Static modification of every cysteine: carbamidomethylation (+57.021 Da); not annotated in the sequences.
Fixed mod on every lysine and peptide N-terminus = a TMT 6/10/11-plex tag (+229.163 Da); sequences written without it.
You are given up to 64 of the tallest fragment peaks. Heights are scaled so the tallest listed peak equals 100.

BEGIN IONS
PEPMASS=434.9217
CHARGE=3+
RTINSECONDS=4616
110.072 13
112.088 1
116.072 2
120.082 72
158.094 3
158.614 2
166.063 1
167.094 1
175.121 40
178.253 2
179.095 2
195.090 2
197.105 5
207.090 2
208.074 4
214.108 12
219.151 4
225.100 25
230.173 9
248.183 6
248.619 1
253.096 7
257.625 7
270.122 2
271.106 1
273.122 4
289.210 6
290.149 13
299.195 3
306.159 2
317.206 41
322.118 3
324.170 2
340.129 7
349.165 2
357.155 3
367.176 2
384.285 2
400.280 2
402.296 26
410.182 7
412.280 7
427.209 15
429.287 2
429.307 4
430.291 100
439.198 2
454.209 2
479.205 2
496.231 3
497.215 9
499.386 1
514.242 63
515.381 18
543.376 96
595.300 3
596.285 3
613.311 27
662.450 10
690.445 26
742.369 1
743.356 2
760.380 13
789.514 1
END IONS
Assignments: 175.121 y1 +R, 290.149 y2 +D, 427.209 y3 +H, 214.108 y3++, 514.242 y4 +S, 257.625 y4++, 613.311 y5 +V, 760.380 y6 +F, 317.206 b1 +S, 430.291 b2 +L, 543.376 b3 +L, 690.445 b4 +F, 789.514 b5 +V, 158.094 y1-NH3, 273.122 y2-NH3, 410.182 y3-NH3, 496.231 y4-H2O, 497.215 y4-NH3, 248.619 y4-H2O++, 595.300 y5-H2O, 596.285 y5-NH3, 742.369 y6-H2O, 743.356 y6-NH3, 412.280 b2-H2O, 289.210 a1, 402.296 a2, 515.381 a3, 662.450 a4, 197.105 int(SH-CO), 207.090 int(SH-H2O), 225.100 int(SH), 253.096 int(HD), 306.159 int(VSH-H2O), 322.118 int(SHD-H2O), 324.170 int(VSH), 340.129 int(SHD), 439.198 int(VSHD), 110.072 imm. H, 112.088 imm. R-NH3, 120.082 imm. F, 230.173 cleaved tag
Top hit: SLLFVSHDR, probability 0.99
Mods: only the fixed ones | Formula: C56[13C]4H96N15[15N]O16 | Calculated monoisotopic mass: 1301.7295 Da | Intensity explained: 93% | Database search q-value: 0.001 | Source protein: ABC transporter related (Dhaf_1085, B8FZS1) | Taxon: Desulfitobacterium hafniense | Precursor neutral mass: 1301.743 Da | Residues whose order the peaks leave open: none

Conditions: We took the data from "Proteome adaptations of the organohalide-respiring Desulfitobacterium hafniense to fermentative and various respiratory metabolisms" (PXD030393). The biological material was derived from Desulfitobacterium hafniense DCB-2. Sample conditions: strain: DCB-2; material: cells; extract: OFF-Gel peptide fraction; fraction: 10. The proteins had been digested by trypsin. How were the spectra acquired? On Orbitrap Fusion Lumos, using HCD.